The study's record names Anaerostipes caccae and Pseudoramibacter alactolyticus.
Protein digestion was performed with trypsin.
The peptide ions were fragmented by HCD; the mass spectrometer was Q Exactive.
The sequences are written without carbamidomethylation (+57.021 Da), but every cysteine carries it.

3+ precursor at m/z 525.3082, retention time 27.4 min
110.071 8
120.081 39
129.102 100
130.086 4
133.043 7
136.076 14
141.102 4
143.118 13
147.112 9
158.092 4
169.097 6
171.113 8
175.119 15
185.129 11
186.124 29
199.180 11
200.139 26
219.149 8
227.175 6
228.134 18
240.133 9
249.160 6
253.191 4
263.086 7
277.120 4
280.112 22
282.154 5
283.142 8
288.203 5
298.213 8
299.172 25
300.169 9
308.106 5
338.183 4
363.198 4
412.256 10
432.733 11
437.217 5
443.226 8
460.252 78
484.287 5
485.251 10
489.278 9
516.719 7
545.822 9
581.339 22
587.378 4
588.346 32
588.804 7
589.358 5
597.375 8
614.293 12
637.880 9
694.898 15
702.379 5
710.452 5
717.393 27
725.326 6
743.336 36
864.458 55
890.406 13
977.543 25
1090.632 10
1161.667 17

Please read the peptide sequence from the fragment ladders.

Precursor m/z = 525.3082, charge = 3+, neutral mass = 1572.903 Da.

y series, read from the C-terminus, beginning at water plus a proton (19.018):
y1 175.119: +156.101 = R
y3 363.198: +188.079 = a gap that fits G + M, or S + T (order open)
y4 460.252: +97.054 = P
y5 588.346: +128.094 = K
y6 717.393: +129.047 = E
y7 864.458: +147.065 = F
y8 977.543: +113.085 = L/I
y9 1090.632: +113.089 = L/I
y10 1161.667: +71.035 = A
Final y -> MH+: 412.24 = a stretch of undetermined residues

b ladder from the N-terminus, baseline proton = 1.007:
b2 186.124: +185.117 = a gap that fits G + K (order open)
b3 300.169: +114.045 = N
b5 484.287: +184.118 = a gap that fits A + L/I (order open)
b6 597.375: +113.088 = L/I
b7 710.452: +113.077 = L/I

The complement of y 1161.667 lies 113.08 from b 300.169: L/I

Putting the steps together: [185.117 Da]NLALLFEKP[188.079 Da]R. This is not a full sequence. I and L are not distinguished.

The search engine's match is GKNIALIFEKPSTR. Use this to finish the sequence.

GK weighs 185.116, for the gap of 185.117.
ST weighs 188.080, for the gap of 188.079.
The whole peptide comes to 1572.899 Da, against 1572.903 measured.

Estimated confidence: 0.99
Fragment annotation:
m/z 120.081: F immonium
m/z 158.092: y1-NH3
m/z 169.097: b2-NH3
m/z 175.119: y1
m/z 185.129: internal-IA
m/z 186.124: b2
m/z 199.180: internal-LI-CO
m/z 200.139: internal-NI-CO
m/z 227.175: internal-LI
m/z 228.134: internal-NI
m/z 277.120: internal-FE
m/z 282.154: b3-H2O
m/z 283.142: b3-NH3
m/z 298.213: internal-IAL
m/z 299.172: internal-NIA
m/z 300.169: b3
m/z 363.198: y3
m/z 412.256: internal-NIAL
m/z 432.733: y7²⁺
m/z 443.226: y4-NH3
m/z 460.252: y4
m/z 484.287: b5
m/z 489.278: y8²⁺
m/z 545.822: y9²⁺
m/z 581.339: y10²⁺
m/z 588.346: y5
m/z 597.375: b6
m/z 637.880: y11²⁺
m/z 694.898: y12²⁺
m/z 710.452: b7
m/z 717.393: y6
m/z 864.458: y7
m/z 977.543: y8
m/z 1090.632: y9
m/z 1161.667: y10